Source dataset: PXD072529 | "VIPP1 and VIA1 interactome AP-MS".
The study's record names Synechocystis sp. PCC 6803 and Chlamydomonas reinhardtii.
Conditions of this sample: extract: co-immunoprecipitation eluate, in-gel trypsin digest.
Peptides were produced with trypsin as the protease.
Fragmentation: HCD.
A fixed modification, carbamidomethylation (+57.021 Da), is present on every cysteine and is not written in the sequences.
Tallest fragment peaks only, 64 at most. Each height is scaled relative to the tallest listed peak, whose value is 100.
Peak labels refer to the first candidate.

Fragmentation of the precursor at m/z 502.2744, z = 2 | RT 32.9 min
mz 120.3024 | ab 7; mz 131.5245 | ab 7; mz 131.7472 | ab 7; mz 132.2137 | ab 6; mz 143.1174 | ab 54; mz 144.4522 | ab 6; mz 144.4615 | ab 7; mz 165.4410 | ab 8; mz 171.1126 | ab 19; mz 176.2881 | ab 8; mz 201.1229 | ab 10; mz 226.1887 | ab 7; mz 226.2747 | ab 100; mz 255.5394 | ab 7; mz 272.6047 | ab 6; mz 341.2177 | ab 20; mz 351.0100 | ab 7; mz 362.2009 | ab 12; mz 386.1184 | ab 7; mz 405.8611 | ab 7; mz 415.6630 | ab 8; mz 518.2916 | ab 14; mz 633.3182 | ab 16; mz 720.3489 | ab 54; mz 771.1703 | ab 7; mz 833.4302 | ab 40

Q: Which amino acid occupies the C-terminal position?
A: Residue: lysine (K).

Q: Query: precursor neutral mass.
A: It comes to 1002.534 Da, via (m/z − 1.00728) × 2.

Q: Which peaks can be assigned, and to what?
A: 362.20 y4+, 518.29 y6+, 633.32 y7+, 720.35 y8+, 833.43 y9+, 171.11 b2+, 201.12 y2-NH3+, 143.12 a2+

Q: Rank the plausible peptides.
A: AVISDGVSGAK [0.99]

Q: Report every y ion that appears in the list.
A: y4, y6, y7, y8 and y9.